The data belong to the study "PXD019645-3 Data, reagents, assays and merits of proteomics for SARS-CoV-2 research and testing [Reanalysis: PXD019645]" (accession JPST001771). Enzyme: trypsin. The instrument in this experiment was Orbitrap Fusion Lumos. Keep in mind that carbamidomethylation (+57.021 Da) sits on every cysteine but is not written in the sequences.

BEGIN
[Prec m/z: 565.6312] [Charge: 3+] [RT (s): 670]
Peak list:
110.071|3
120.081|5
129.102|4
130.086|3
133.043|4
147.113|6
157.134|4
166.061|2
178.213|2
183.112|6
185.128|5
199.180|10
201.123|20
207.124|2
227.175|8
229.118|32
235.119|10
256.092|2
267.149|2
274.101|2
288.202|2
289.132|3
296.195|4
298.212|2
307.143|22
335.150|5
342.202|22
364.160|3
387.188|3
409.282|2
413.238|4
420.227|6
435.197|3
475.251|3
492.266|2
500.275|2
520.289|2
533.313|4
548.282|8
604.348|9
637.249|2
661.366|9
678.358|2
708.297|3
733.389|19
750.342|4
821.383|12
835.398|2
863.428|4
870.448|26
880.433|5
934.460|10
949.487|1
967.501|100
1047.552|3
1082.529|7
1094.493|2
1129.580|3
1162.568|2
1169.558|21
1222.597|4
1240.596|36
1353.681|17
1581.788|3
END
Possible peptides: {"IDLLASDPHEALICK": 0.99}
Molecular formula: C74H123N19O24S
Monoisotopic mass: 1693.8709 Da
Error: +0.5 ppm
Backbone bonds with an ion: 14 of 14
Precursor neutral mass: 1693.872 Da
Peak annotations: y1 (147.113), y2 (307.143), y3 (420.227), y4 (533.313), y5 (604.348), y6 (733.389), y7 (870.448), y8 (967.501), y9 (1082.529), y10 (1169.558), y11 (1240.596), y12 (1353.681), y14 (1581.788), b2 (229.118), b3 (342.202), b11 (1162.568), y1-H2O (129.102), y1-NH3 (130.086), y2-H2O (289.132), y8-H2O (949.487), y8-H2O++ (475.251), y11-H2O (1222.597), a2 (201.123), internal LA-CO (157.134), internal LA (185.128), internal LL-CO (199.180), internal PH-CO (207.124), internal LL (227.175), internal PH (235.119), internal ASD-H2O (256.092), internal ASD (274.101), internal LLA (298.212), internal PHE (364.160), internal LASD (387.188), internal DLLA (413.238), internal PHEA (435.197), internal PHEAL (548.282), internal PHEALI (661.366), immonium H (110.071), immonium C(cam) (133.043)